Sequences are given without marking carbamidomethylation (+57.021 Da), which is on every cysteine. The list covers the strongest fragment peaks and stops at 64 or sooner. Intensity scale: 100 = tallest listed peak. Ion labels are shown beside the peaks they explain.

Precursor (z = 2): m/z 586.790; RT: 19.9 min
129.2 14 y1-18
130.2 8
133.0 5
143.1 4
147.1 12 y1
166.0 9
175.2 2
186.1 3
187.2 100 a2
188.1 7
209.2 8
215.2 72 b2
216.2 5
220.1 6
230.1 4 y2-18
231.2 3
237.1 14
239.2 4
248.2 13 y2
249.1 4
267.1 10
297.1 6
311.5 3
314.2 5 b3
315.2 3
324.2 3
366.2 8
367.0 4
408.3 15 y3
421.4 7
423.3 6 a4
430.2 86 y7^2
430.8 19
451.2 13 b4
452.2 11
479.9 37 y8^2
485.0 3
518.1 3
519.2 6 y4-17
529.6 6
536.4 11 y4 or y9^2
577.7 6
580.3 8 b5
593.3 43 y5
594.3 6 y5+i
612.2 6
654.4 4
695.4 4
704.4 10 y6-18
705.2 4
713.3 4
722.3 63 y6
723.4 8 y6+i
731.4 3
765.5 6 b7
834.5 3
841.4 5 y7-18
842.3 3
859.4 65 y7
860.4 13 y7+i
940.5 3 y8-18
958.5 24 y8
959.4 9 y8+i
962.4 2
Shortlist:
* TLVHEGQCTK	99%
Modifications: only the fixed ones; Elemental formula: C48H81N15O17S; Calculated monoisotopic mass: 1171.5656 Da; Intensity explained: 76%; Organism: Mycolicibacterium smegmatis; Order not fixed by the main ion series: T1-L2, G6-Q7

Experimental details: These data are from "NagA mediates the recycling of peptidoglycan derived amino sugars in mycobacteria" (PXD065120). Derived from Mycolicibacterium smegmatis. Peptides were produced with trypsin as the protease. Measurements were performed with Orbitrap Fusion as the instrument. Fragment tolerance: 0.5 m/z.